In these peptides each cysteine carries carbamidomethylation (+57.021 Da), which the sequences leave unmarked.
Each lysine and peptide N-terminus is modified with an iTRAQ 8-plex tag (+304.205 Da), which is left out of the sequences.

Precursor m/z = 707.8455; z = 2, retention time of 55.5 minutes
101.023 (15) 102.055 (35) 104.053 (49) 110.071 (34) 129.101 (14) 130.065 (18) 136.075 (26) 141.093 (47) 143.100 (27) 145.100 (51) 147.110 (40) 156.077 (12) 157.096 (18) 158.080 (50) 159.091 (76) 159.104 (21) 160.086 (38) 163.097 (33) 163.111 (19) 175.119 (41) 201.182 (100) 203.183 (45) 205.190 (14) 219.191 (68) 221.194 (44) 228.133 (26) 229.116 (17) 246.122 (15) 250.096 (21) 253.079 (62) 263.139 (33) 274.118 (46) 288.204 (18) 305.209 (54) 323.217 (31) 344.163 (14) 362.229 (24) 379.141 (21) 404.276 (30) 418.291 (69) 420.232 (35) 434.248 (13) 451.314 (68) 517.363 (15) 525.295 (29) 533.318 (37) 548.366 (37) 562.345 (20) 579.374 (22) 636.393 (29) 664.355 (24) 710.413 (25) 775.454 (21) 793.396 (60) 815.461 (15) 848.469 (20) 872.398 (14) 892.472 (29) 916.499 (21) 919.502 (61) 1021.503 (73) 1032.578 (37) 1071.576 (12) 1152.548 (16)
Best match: DIMEVEMFP (very strong, 99%)
Monoisotopic mass: 1413.6827 Da
Intensity explained: 21%
Cleavages seen: 7 of 8
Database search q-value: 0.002
Taxon: Penaeus vannamei
Termini: one end was not made by the enzyme
Order not shown by the fragments: F8-P9
Annotation:
- 1021.503: b6
- 793.396: b4
- 305.209: cleaved tag
- 104.053: M immonium
- 533.318: b2
- 102.055: E immonium
- 420.232: b1
- 263.139: y2
- 892.472: b5
- 664.355: b3
- 1152.548: b7

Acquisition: Species of origin: Penaeus vannamei. Conditions of this sample: material: hepatopancreas; treatment: white spot syndrome virus infection; time: 12 h post infection. Proteolytic enzyme: trypsin. For these measurements the instrument was Q Exactive HF.